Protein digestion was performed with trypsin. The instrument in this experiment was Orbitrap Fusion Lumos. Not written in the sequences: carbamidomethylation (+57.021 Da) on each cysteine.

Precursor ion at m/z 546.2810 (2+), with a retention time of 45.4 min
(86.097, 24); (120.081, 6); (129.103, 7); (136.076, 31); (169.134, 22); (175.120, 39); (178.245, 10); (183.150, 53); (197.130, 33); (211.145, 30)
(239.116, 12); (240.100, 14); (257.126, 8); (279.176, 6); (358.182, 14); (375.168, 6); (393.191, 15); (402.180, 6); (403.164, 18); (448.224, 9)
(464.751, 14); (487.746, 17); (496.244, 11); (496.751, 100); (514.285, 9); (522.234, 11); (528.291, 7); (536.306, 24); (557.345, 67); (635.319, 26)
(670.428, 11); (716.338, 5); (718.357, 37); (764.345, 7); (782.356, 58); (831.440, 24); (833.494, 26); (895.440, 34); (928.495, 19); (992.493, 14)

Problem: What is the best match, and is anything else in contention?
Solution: VPIM[+15.9949]LEW[+31.9898]R
Estimated confidence: high

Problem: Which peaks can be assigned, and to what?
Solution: imm(L/I) at 86.097, a2 at 169.134, y1 at 175.120, int. PI-CO at 183.150, b2 at 197.130, int. PI at 211.145, int. PIM[+15.9949] at 358.182, y2 at 393.191, y6²⁺ at 448.224, y7-CH4SO²⁺ at 464.751, y7-H2O²⁺ at 487.746, y7²⁺ at 496.751, precursor-CH4SO²⁺ at 514.285, y3 at 522.234, y4 at 635.319, y5-CH4SO at 718.357, y5-H2O at 764.345, y5 at 782.356, y6-CH4SO at 831.440, y6 at 895.440, y7-CH4SO at 928.495, y7 at 992.493

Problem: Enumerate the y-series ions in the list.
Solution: y1, y2, y3, y4, y5, y6 and y7.